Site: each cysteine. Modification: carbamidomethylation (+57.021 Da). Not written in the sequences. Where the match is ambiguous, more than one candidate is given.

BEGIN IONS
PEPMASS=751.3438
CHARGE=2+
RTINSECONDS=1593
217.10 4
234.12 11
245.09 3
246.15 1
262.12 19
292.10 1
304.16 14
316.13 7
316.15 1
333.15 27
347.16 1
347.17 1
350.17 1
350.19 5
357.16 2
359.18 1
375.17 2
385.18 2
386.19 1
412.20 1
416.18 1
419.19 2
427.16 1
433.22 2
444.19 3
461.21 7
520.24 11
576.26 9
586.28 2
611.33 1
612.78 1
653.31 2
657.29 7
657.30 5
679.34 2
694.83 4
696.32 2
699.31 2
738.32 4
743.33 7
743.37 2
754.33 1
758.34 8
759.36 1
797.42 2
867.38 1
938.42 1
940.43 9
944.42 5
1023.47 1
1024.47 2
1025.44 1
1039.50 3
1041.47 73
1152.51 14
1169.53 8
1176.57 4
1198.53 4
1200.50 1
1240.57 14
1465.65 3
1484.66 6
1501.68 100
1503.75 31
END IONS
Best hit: NFAQPWTHTDER
Match confidence: 99%
Formula: C66H92N20O21
Calculated monoisotopic mass: 1500.6746 Da
Precursor mass error: -1.0 ppm
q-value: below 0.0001
Neutral mass: 1500.673 Da
Peaks accounted for: y2 at 304.16, y3 at 419.19, y4 at 520.24, y5 at 657.29, y6 at 758.34, y7 at 944.42, y8 at 1041.47, y9 at 1169.53, y10 at 1240.57, b2 at 262.12, b3 at 333.15, b4 at 461.21, b10 at 1198.53, y8-H2O at 1023.47, y9-NH3 at 1152.51, y9-H2O^2 at 576.26, b2-NH3 at 245.09, b3-NH3 at 316.13, b4-NH3 at 444.19, a2 at 234.12, a4 at 433.22, p at 1501.68, internal PWT at 385.18, internal QPW at 412.20, internal PWTHTD at 738.32

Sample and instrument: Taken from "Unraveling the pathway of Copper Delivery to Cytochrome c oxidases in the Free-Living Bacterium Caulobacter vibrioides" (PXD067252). The sample comes from Caulobacter vibrioides NA1000. The sample: strain: NA1000; material: whole cells. Proteins were subjected to digestion with trypsin. MS instrument: timsTOF Pro.